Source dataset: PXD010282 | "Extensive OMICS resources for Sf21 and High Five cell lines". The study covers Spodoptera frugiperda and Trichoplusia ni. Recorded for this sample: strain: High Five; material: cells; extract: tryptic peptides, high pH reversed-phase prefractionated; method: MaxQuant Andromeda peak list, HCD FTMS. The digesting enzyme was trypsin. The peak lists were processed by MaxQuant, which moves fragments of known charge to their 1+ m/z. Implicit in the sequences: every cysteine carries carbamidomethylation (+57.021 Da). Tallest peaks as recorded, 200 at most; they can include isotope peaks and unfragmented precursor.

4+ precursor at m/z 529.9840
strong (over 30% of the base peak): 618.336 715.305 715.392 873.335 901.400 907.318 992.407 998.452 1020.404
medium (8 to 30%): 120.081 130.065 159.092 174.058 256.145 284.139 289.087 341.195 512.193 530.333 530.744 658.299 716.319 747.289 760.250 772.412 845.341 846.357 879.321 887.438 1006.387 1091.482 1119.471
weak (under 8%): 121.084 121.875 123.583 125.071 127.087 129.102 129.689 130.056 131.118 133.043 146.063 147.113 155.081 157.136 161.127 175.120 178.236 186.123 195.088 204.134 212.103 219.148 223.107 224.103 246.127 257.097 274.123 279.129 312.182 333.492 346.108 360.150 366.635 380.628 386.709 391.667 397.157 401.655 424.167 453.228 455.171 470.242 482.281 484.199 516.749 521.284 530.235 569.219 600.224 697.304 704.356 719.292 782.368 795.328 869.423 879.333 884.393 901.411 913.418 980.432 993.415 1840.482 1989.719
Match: LCSSHGCAFVPWGGMEHGK
Probability: 0.99
Modified residues: only the fixed ones; Mass error: -0.4 ppm; Share of listed intensity explained: 50%; Bond coverage: 11 of 18; Protein match: Uncharacterized protein LOC113496986 isoform X1 (LOC113496986, A0A7E5VV43); Location: 356-374; Taxon: Trichoplusia ni; Neutral mass: 2115.907 Da; Order not shown by the fragments: L1-C2, S3-C7, W12-G13, G14-M15
Annotated peaks: 998.452 -> y9 | 1020.404 -> b9 | 901.400 -> y8 | 873.335 -> b8 | 992.407 -> a9 | 1119.471 -> b10 | 120.081 -> imm F | 658.299 -> y6 | 341.195 -> y3 | 159.092 -> imm W | 284.139 -> internal-PW | 256.145 -> internal-PW-CO | 1091.482 -> a10 | 845.341 -> a8 | 274.123 -> b2 | 401.655 -> b7(2+) | 697.304 -> y7-H2O | 204.134 -> y2 | 470.242 -> y4 | 455.171 -> internal-GMEH | 147.113 -> y1 | 133.043 -> imm C(cam) | 980.432 -> y9-H2O | 993.415 -> a9 isotope | 246.127 -> a2 | 129.102 -> y1-H2O | 195.088 -> internal-HG | 333.492 -> y9(3+) | 121.084 -> imm F isotope | 186.123 -> y2-H2O